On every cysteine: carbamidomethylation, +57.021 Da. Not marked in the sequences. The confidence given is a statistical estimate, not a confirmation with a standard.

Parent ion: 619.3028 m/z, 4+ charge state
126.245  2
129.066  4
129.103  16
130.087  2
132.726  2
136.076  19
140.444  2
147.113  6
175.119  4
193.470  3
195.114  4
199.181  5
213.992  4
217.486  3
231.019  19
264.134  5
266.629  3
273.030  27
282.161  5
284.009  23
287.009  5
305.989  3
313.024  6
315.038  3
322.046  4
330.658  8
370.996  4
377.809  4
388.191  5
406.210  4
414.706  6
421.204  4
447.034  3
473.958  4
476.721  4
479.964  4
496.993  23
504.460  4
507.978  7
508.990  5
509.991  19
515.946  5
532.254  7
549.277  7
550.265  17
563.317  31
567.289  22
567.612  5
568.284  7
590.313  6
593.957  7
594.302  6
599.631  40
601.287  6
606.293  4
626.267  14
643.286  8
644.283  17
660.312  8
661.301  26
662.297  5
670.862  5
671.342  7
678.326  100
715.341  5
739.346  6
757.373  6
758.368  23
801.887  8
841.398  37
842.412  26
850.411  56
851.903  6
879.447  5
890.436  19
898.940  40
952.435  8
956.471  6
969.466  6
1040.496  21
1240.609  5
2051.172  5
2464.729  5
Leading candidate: KNYGSQPPSSSTSLAQYDSNSKK (confidence 99%)
Theoretical neutral mass: 2473.1721 Da
Species: Homo sapiens
Residues the ladder does not order: K1-Y3, G4-S5, S19-K22
Marked peaks:
- y1-H2O, 129.103
- y1-NH3, 130.087
- immonium Y, 136.076
- y1, 147.113
- internal PP, 195.114
- b5-H2O(2+), 266.629
- y5(2+), 282.161
- b6-H2O(2+), 330.658
- b7(2+), 388.191
- b3, 406.210
- y7(2+), 421.204
- y8-NH3(2+), 476.721
- b5-H2O, 532.254
- b5, 550.265
- y5, 563.317
- y10-H2O(2+), 568.284
- y17(3+), 599.631
- b6-H2O, 660.312
- b13(2+), 661.301
- y12(2+), 671.342
- b6, 678.326
- b7-H2O, 757.373
- y14(2+), 758.368
- y15(2+), 801.887
- y7, 841.398
- y16(2+), 850.411
- y17-NH3(2+), 890.436
- b17(2+), 898.940
- y8-NH3, 952.435
- y8, 969.466
- y9, 1040.496
- y11, 1240.609

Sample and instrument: Source organism: Homo sapiens. Protease used: trypsin. Acquired with HCD fragmentation.